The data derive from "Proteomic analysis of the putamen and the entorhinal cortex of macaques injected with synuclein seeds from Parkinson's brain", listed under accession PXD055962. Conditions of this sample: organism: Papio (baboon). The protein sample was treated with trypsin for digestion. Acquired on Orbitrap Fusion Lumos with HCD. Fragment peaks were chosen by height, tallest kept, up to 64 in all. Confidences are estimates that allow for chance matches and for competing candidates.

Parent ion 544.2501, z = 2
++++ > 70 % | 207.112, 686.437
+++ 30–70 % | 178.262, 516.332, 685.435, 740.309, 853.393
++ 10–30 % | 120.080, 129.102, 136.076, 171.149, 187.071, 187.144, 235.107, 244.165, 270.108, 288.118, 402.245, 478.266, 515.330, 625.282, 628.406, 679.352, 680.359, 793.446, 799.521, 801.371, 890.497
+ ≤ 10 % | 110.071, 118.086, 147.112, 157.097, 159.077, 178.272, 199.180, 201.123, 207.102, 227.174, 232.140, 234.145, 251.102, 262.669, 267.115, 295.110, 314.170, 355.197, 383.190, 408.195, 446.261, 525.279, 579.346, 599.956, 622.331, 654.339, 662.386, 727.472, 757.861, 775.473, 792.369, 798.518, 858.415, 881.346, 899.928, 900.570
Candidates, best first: {"SFLDDFESK": "high, 99%"}
PTMs: none; Calculated mass: 1086.4870 Da; Bonds covered: 5 of 8; Protein match: WAS/WASL interacting protein family member 2 (WIPF2, A0A2I3LVB1); Measured neutral mass: 1086.486 Da
Identified fragments: 207.112 (a2), 853.393 (y7), 740.309 (y6), 120.080 (Imm-F), 235.107 (b2), 129.102 (y1-H2O), 625.282 (y5), 234.145 (y2), 147.112 (y1)
Looks chimeric with: GETLGIIGLGR, charge 2, m/z 543.32; its peaks: 187.071 (b2), 232.140 (y2), 288.118 (b3), 402.245 (y4), 515.330 (y5), 685.435 (y7), 798.518 (y8)